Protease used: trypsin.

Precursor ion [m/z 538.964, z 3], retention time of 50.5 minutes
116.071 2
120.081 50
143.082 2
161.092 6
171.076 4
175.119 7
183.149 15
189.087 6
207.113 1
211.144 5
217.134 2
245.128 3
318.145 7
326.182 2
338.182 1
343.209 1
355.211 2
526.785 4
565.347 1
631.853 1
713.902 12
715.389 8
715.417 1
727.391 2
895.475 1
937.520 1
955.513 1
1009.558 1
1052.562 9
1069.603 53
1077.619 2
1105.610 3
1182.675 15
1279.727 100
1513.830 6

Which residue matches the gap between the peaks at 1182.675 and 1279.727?
The distance between the peaks is 97.052, which fits the residue mass of proline (P), 97.053.

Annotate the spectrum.
120.081 is imm F, 161.092 is a2, 171.076 is b2-H2O, 175.119 is y1, 183.149 is internal PL-CO, 189.087 is b2, 211.144 is internal PL, 217.134 is internal FP-CO, 245.128 is internal FP, 318.145 is b3-H2O, 326.182 is y3-NH3, 343.209 is y3, 355.211 is internal PTR, 526.785 is y9-NH3 2+, 565.347 is internal PLPTR, 631.853 is y11-NH3 2+, 713.902 is y12 2+, 715.389 is y6, 727.391 is internal PTRPFQ, 955.513 is y8-NH3, 1052.562 is y9-NH3, 1182.675 is y10, 1279.727 is y11, 1513.830 is y13

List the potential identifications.
TSFPLPTRPFQPAR
Conf.: secure

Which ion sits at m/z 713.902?
m/z 713.902 is due to y12 2+, that is, the last 12 residues (FPLPTRPFQPAR), charge 2+.

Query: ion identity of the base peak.
It is y11 at m/z 1279.727: the last 11 residues (PLPTRPFQPAR), charge 1+.

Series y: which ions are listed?
y1, y3, y6, y10, y11, y12 and y13.

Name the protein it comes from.
Histone deacetylase domain-containing protein (SMACR_07369, A0A8S8ZS87), residues 1132 to 1145.